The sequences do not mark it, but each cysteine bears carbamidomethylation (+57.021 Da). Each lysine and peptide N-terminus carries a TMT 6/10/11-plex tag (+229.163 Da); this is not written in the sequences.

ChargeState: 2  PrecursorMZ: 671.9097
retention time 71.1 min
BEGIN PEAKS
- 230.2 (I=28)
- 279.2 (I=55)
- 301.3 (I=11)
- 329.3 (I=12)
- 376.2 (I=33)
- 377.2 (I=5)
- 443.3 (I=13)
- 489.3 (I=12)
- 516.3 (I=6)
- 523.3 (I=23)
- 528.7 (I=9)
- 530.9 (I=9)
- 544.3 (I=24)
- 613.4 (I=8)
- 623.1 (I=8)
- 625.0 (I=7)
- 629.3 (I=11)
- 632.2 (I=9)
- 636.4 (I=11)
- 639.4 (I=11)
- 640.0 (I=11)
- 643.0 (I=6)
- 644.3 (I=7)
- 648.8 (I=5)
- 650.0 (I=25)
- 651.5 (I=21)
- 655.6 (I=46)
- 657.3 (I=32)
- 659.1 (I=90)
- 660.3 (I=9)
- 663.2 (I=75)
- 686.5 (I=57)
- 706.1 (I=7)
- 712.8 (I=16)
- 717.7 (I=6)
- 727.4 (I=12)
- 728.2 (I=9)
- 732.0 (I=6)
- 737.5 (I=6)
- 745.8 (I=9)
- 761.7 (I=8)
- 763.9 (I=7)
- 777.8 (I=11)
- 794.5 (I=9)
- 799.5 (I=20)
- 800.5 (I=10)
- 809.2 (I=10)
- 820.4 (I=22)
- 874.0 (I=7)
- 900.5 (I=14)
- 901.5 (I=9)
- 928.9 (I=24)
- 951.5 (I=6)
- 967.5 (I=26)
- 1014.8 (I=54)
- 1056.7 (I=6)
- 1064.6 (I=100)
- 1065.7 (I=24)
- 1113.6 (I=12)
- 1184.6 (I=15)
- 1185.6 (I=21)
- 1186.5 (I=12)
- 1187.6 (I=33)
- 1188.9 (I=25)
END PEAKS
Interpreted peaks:
| m/z | ion |
|---|---|
| 663.2 | precursor-H2O++ |
| 686.5 | y3 |
| 376.2 | y1 |
| 657.3 | b4 |
| 967.5 | b6 |
| 544.3 | b3 |
| 523.3 | y2 |
| 820.4 | b5 |
| 799.5 | y4 |
| 900.5 | y5 |
| 443.3 | b2 |
| 329.3 | b1 |
| 301.3 | a1 |
| 639.4 | b4-H2O |
| 800.5 | y4 isotope |
| 901.5 | y5 isotope |
| 516.3 | a3 |
| 377.2 | y1 isotope |
Putative peptide: VNTIYFK
Estimated confidence: near certain
Lower-ranked matches: none close
Chemical formula: C59[13C]8H105N11[15N]2O15 | Precursor error: -1.0 ppm | Bond coverage: 6 of 6 | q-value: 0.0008 | Neutral mass: 1341.805 Da | Cleavage: one end was not made by the enzyme

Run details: Organism: Homo sapiens. Recorded for this sample: material: bronchoalveolar lavage fluid supernatant; mixed groups: active TB pretreatment and end of treatment in one TMT set; extract: albumin and IgG depleted, C18 StageTip fractionated peptides; fraction: fraction 7. For digestion, trypsin was used. The fragmentation method was CID, and the measurements were made on Orbitrap Fusion Lumos. Fragment masses are of low resolution, good to about 0.5 m/z.